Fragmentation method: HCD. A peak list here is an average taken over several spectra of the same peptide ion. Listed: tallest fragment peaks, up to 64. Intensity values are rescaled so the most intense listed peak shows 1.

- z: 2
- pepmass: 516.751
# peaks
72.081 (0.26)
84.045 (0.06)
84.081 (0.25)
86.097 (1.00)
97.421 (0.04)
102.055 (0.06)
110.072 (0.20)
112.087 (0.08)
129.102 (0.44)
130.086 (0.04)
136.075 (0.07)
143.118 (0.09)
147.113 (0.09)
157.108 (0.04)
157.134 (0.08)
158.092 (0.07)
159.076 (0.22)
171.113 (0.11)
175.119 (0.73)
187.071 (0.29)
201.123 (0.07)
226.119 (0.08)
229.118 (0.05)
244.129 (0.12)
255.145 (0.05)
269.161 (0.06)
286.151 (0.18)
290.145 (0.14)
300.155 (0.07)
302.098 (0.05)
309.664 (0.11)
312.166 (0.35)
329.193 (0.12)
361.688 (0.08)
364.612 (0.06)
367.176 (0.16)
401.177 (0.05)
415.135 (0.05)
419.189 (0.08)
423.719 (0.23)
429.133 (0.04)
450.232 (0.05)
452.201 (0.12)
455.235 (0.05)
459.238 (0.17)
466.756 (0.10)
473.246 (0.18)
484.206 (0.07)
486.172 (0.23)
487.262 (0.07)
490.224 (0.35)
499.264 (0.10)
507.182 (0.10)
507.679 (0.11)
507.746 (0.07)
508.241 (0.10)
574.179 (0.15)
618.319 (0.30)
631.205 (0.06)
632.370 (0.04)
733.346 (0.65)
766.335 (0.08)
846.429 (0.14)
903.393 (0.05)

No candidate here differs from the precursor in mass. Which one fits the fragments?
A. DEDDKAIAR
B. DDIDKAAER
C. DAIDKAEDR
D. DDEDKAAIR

The answer is C. Compare the matched b and y ions: 2 for A, 2 for B, 13 for C and 2 for D.

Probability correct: 99%
Peak labels: [(84.045, "immonium E-H2O"), (84.081, "immonium K-NH3"), (86.097, "immonium L/I"), (102.055, "immonium E"), (112.087, "immonium R-NH3"), (157.108, "y1-H2O"), (158.092, "y1-NH3"), (159.076, "a2"), (175.119, "y1"), (187.071, "b2"), (201.123, "int ID-CO"), (229.118, "int ID"), (244.129, "int DK"), (290.145, "y2"), (300.155, "b3"), (309.664, "y5^2"), (367.176, "y6^2"), (401.177, "y3-H2O"), (419.189, "y3"), (423.719, "y7^2"), (450.232, "y8-H2O^2"), (459.238, "y8^2"), (490.224, "y4"), (507.746, "parent-H2O^2"), (508.241, "parent-NH3^2"), (618.319, "y5"), (733.346, "y6"), (846.429, "y7")]